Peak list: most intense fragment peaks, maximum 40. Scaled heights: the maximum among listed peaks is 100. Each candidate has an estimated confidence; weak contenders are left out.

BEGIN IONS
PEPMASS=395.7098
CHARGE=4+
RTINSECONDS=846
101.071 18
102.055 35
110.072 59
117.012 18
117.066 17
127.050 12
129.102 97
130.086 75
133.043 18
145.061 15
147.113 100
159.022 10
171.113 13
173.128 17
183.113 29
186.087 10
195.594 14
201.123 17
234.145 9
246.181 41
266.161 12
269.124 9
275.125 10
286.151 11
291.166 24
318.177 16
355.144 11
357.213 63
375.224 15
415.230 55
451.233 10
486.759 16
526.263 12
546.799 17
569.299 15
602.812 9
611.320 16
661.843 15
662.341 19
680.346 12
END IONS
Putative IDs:
1. IGSTENLK(cam)HQPGGGK (medium, 65%)
Measured neutral mass: 1578.810 Da
Labelled peaks: 101.071 is Imm-Q, 102.055 is Imm-E, 110.072 is Imm-H, 117.066 is internal-GS-CO, 127.050 is internal-GS-H2O, 129.102 is y1-H2O, 130.086 is y1-NH3, 145.061 is internal-GS, 147.113 is y1, 171.113 is b2, 269.124 is internal-PGGG, 318.177 is y4, 415.230 is y5, 526.263 is y6-NH3, 546.799 is y10(2+), 602.812 is y11-NH3(2+), 611.320 is y11(2+), 661.843 is y12(2+), 662.341 is y12(2+) M+1, 680.346 is y7

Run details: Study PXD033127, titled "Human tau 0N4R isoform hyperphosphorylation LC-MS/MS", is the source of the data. Sample from Homo sapiens. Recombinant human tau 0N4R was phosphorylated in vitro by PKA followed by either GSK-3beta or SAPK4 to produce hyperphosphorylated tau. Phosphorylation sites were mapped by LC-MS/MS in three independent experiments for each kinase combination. Recorded for this sample: material: recombinant tau 0N4R protein; genotype: wild type tau; treatment: PKA then SAPK4 phosphorylation. Proteins were cut into peptides with trypsin. MS/MS acquired on Q Exactive.